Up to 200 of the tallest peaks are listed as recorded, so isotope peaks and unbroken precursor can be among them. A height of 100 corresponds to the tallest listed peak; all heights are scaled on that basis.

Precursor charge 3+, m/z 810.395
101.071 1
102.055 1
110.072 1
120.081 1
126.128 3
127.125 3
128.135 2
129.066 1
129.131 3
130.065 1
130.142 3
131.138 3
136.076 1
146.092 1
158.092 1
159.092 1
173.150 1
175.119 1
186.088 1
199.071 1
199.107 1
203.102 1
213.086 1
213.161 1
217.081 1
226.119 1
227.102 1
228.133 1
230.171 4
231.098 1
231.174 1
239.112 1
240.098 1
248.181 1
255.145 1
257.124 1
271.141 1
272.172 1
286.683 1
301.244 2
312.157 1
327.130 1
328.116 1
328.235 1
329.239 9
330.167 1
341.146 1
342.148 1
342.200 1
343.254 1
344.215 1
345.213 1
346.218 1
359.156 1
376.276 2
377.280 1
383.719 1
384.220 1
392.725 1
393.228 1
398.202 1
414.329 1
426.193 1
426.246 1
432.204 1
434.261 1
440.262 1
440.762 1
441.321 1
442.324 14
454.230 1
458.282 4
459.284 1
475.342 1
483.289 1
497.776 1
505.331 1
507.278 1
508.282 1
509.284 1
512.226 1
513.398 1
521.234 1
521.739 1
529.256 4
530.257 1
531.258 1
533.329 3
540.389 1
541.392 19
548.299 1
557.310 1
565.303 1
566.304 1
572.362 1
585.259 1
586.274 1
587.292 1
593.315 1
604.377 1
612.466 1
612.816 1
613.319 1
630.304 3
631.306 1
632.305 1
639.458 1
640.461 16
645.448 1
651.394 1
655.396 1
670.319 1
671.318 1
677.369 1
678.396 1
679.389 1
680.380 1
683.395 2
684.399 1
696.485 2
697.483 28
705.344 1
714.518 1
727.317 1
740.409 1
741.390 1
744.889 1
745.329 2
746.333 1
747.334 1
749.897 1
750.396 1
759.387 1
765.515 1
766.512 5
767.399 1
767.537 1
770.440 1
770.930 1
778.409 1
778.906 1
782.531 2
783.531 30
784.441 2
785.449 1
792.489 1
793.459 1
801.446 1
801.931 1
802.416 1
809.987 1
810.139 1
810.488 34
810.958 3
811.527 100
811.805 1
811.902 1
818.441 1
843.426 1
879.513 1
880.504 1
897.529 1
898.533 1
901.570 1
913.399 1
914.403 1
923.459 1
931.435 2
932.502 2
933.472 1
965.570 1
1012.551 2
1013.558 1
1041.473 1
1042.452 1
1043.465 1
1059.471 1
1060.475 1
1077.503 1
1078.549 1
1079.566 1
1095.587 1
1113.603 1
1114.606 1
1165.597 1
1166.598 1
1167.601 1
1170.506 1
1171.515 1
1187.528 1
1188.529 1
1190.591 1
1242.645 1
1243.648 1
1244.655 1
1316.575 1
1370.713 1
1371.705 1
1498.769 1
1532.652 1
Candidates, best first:
1) (tmt)-LDPQTLDTEQQWDTPC(cam)PR, 0.90
Modifications: a TMT 6/10/11-plex tag on the N-terminus and carbamidomethylation on C16
Formula: C101[13C]4H162N27[15N]O36S
Calculated mass: 2428.1532 Da
Matched intensity: 16%
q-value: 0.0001
From protein: Olfactomedin-like protein 3 (Olfml3, B0BNI5)
Residues: 301-318
Order taken from the database: P3-Q4
Fragment ions: 101.071 immonium Q; 102.055 immonium E; 126.128 tag reporter; 127.125 tag reporter; 128.135 tag reporter; 129.131 tag reporter; 130.142 tag reporter; 131.138 tag reporter; 158.092 y1-NH3; 159.092 immonium W; 175.119 y1; 230.171 whole tag; 231.174 whole tag isotope; 255.145 y2-NH3; 272.172 y2; 343.254 b1; 432.204 y3; 458.282 b2; 459.284 b2 isotope; 512.226 y4-NH3; 521.234 y8-H2O^2; 521.739 y8-H2O^2 isotope; 529.256 y4; 530.257 y4 isotope; 531.258 y4 2nd isotope; 585.259 y9-H2O^2; 630.304 y5; 631.306 y5 isotope; 632.305 y5 2nd isotope; 655.396 a4; 683.395 b4; 684.399 b4 isotope; 727.317 y6-H2O; 745.329 y6; 746.333 y6 isotope; 747.334 y6 2nd isotope; 784.441 b5; 785.449 b5 isotope; 879.513 b6-H2O; 880.504 b6-NH3; 897.529 b6; 898.533 b6 isotope; 913.399 y7-H2O; 914.403 y7-H2O isotope; 1012.551 b7; 1013.558 b7 isotope; 1042.452 y8-NH3; 1059.471 y8; 1060.475 y8 isotope; 1095.587 b8-H2O; 1113.603 b8; 1114.606 b8 isotope; 1170.506 y9-NH3; 1171.515 y9-NH3 isotope; 1187.528 y9; 1188.529 y9 isotope; 1242.645 b9; 1243.648 b9 isotope; 1244.655 b9 2nd isotope; 1316.575 y10; 1370.713 b10; 1371.705 b10 isotope; 1498.769 b11; 1532.652 y12

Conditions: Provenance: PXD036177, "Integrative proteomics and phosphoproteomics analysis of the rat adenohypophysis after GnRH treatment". Sample: Rattus norvegicus. The study asks how gonadotropin-releasing hormone (GnRH) stimulation changes protein abundance and protein phosphorylation in the rat adenohypophysis, in relation to FSH synthesis and secretion. Male rats received a GnRH analog (gonadorelin) or served as negative controls, three pooled replicates per group. Samples were TMT-labelled, combined, fractionated by high-pH HPLC and analysed for the proteome and an IMAC-enriched phosphoproteome. Experimental condition: material: adenohypophysis; multiplexed conditions: negative control and GnRH (gonadorelin) treated. Proteolytic enzyme: trypsin. Precursors were fragmented using HCD; instrument: Q Exactive HF.